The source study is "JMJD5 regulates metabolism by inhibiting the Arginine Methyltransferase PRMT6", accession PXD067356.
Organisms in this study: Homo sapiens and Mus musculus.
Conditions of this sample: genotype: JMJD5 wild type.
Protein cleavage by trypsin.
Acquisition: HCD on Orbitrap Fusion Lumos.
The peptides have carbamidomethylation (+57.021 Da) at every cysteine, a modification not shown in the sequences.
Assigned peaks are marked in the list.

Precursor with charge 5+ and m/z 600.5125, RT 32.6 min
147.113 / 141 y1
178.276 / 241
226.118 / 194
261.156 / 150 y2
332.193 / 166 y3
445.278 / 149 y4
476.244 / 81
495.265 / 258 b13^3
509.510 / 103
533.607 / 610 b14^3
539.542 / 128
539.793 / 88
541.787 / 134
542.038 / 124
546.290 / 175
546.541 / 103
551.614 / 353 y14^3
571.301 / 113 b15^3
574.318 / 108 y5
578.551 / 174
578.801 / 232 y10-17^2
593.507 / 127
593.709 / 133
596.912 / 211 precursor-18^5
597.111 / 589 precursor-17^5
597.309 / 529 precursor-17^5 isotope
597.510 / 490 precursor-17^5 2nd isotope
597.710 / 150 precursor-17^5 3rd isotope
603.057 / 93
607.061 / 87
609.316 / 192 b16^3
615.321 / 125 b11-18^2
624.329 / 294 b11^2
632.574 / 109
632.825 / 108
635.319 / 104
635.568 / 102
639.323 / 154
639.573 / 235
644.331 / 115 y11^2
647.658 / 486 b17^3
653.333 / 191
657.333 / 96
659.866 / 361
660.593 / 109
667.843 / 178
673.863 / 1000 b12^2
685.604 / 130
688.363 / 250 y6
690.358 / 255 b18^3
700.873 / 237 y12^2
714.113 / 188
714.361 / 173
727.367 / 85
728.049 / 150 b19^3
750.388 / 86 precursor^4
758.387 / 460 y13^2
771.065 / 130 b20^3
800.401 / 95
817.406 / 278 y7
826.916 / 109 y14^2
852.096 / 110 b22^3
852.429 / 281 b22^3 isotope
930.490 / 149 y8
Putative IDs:
1. RYLAAQREATSVHDLNDKLENEIANK (99%)
Modified residues: none; Chemical formula: C127H208N40O44; Precursor error: -0.2 ppm; Matched intensity: 67%; Cleavages seen: 15 of 25